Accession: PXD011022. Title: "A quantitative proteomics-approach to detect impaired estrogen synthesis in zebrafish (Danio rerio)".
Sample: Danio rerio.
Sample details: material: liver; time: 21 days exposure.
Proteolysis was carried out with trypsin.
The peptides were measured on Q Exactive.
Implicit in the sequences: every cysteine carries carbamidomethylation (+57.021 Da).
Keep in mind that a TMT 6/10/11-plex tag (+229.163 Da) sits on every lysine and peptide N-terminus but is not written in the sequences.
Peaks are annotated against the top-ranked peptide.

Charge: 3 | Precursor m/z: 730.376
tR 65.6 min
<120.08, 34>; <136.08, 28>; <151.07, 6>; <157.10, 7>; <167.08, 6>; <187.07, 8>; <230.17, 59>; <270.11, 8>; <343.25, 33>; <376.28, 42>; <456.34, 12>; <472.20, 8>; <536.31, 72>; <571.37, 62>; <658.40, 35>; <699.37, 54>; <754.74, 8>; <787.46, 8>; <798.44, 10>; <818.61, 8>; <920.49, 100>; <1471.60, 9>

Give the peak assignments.
376.28 y1 +K, 536.31 y2 +C, 699.37 y3 +Y, 798.44 y4 +V, 343.25 b1 +L, 456.34 b2 +I, 571.37 b3 +D, 658.40 b4 +S, 920.49 b6 +FD, 787.46 b5-H2O, 187.07 int GE, 472.20 int PSTGE, 120.08 immonium F, 136.08 immonium Y, 230.17 tag ion

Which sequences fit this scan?
LIDSFDPSTGEVYCK (99%)

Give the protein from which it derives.
2-aminomuconic semialdehyde dehydrogenase (aldh8a1, Q66I21), residues 24 to 38.

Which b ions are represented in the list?
b1, b2, b3, b4 and b6.

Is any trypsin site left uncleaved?
It has none.

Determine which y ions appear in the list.
y1, y2, y3 and y4.